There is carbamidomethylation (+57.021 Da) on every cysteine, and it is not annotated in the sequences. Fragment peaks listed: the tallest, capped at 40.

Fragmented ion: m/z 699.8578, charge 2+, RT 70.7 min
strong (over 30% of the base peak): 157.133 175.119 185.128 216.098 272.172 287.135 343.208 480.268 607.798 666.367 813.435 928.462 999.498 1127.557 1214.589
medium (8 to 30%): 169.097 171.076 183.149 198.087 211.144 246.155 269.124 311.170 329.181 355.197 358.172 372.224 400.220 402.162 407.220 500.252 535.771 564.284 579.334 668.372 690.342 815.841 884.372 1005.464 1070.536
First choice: ALSGAADFSVHAPR
Match probability: 99%
Alternative assignments: none close
Modifications: none; Molecular formula: C61H95N19O19; Explained intensity: 82%; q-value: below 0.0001; Source protein: Polyribonucleotide nucleotidyltransferase (pnp, Q5LN23); Position in protein: 544-557; Protein's organism: Ruegeria pomeroyi
Interpreted peaks:
175.119,y1
272.172,y2
343.208,y3
480.268,y4
579.334,y5
666.367,y6
813.435,y7
407.220,y7++
928.462,y8
999.498,y9
500.252,y9++
1070.536,y10
535.771,y10++
1214.589,y12
607.798,y12++
185.128,b2
329.181,b4
400.220,b5
311.170,b4-H2O
157.133,a2
372.224,a5
169.097,int AP
198.087,int SGA-H2O
216.098,int SGA
287.135,int SGAA

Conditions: Species listed for the study: Alteromonas macleodii and Ruegeria pomeroyi DSS-3. Sample details: strain: DSS-3; material: cells; medium: acetate. The protease used was trypsin. Recorded on Orbitrap Fusion.